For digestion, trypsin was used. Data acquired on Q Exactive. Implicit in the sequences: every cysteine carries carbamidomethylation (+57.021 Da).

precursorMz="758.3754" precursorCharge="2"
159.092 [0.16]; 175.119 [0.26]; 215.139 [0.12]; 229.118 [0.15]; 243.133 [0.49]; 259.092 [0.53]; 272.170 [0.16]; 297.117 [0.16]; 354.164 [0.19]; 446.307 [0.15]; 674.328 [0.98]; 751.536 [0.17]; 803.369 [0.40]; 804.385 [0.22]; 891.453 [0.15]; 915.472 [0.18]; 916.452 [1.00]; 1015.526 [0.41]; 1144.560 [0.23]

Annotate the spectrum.
175.12 -> y1+ +R, 674.33 -> y5+, 803.37 -> y6+ +E, 916.45 -> y7+ +I, 1015.53 -> y8+ +V, 1144.56 -> y9+ +E, 259.09 -> b2+ +EE, 354.16 -> b3-H2O+, 215.14 -> internal EI-CO, 229.12 -> internal EV, 243.13 -> internal EI

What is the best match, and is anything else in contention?
#1 EEIEVIEPCLER: strong, 90%

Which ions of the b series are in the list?
b2.

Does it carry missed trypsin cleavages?
Missed cleavages: none.